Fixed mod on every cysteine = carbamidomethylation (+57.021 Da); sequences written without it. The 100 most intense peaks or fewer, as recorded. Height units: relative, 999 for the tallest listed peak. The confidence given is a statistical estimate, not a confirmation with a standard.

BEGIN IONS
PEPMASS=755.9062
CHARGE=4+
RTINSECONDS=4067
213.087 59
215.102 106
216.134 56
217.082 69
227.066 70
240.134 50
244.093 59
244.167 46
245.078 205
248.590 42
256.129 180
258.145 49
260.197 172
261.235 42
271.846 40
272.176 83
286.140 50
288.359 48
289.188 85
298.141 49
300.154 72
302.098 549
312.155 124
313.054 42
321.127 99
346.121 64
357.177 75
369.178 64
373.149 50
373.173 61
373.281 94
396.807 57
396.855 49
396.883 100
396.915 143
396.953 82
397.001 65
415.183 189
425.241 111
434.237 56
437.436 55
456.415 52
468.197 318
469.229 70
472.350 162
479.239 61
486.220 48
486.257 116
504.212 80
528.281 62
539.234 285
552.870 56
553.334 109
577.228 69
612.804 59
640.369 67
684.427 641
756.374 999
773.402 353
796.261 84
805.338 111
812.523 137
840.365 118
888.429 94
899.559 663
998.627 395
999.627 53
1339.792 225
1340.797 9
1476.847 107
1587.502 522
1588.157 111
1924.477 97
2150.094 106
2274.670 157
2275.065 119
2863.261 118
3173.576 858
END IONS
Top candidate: LGEDVSSVTDEWILHNNLVSKPDVLIK
Assignment confidence: 90%
PTMs: none
Calculated mass: 3019.5866 Da
Precursor error: +3.0 ppm
Matched intensity: 34%
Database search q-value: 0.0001
Source protein: ATP citrate synthase (A0A5K4FAY3)
Organism: Schistosoma mansoni
Observed mass: 3019.596 Da
Ion assignments: y2+ 260.197, b3+ 300.154, int(GED) 302.098, int(PDV) 312.155, int(TDE) 346.121, y3+ 373.281, b4+ 415.183, int(PDVL) 425.241, y4+ 472.350, int(LHNN) 479.239, y6+ 684.427, y7+ 812.523, b9+ 888.429, y8+ 899.559, y9+ 998.627, y9+ M+1 999.627, y12+ 1339.792, y12+ M+1 1340.797, y13+ 1476.847

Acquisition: Sample source (organism): Schistosoma mansoni. Digested with trypsin.